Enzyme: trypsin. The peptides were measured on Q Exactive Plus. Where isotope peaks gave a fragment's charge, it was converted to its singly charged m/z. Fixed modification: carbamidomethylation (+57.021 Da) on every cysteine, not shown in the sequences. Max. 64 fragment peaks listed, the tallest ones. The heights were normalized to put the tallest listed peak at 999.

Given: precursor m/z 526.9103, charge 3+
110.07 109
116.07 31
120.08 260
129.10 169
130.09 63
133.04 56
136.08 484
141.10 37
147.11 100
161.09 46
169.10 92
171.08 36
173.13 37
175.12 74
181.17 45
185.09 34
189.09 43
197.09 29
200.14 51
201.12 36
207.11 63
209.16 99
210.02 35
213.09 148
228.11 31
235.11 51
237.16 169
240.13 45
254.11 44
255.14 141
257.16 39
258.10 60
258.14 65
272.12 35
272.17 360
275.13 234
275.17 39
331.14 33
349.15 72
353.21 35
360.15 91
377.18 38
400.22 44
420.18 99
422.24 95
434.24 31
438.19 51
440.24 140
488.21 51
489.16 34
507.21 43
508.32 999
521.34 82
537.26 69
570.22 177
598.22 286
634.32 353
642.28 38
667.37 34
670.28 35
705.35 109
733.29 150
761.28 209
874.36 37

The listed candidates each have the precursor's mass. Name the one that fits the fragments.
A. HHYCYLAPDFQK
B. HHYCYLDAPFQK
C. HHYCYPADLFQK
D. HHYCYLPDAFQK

Answer: A (HHYCYLAPDFQK). b and y ions matched in the spectrum: 11 for A, 9 for B, 7 for C and 9 for D.

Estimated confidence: confident, 99%
Peak identities: y1 at 147.11, y2 at 275.17, y3 at 422.24, y4 at 537.26, y5 at 634.32, y6 at 705.35, b2 at 275.13, b3 at 438.19, b4 at 598.22, b5 at 761.28, b6 at 874.36, y1-H2O at 129.10, y1-NH3 at 130.09, y2-H2O at 257.16, y2-NH3 at 258.14, b3-H2O at 420.18, a4 at 570.22, a5 at 733.29, int. PDF at 360.15, int. PDFQ at 488.21, H immonium at 110.07, F immonium at 120.08, C(cam) immonium at 133.04, Y immonium at 136.08